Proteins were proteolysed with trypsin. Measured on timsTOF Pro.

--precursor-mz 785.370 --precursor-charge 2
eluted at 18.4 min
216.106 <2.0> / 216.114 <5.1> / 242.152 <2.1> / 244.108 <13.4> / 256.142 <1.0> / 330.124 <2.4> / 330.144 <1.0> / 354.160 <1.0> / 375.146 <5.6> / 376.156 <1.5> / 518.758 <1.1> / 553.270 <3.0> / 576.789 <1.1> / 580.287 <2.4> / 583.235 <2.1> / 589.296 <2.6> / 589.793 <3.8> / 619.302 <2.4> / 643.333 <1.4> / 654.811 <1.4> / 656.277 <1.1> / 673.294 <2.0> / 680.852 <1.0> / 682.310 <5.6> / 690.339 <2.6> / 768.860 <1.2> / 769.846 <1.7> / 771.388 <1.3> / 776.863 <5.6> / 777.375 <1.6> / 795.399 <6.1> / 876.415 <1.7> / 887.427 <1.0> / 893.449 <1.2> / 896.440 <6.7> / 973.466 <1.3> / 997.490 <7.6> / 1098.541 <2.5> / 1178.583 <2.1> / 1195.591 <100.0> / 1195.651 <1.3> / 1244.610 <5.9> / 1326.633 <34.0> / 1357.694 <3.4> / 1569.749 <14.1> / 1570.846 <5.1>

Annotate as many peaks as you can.
553.27 is y4, 682.31 is y5 +E, 795.40 is y6 +L, 896.44 is y7 +T, 997.49 is y8 +T, 1098.54 is y9 +T, 1195.59 is y10 +P, 1326.63 is y11 +M, 244.11 is b2 +GW, 375.15 is b3 +M, 777.38 is y6-H2O, 589.30 is y10-H2O++, 589.79 is y10-NH3++, 654.81 is y11-H2O++, 656.28 is b6-H2O, 216.11 is a2, 776.86 is parent-NH3++

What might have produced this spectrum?
GWMPTTTLEQSYR
Confidence in the match: 99%

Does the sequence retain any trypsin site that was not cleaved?
None were missed.

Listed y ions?
y4, y5, y6, y7, y8, y9, y10 and y11.

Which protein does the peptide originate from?
beta-N-acetylhexosaminidase (Amuc_2019, B2UP58), residues 402 to 414.

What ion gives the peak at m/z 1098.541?
The ion y9 accounts for m/z 1098.541: the last 9 residues (TTTLEQSYR), charge 1+.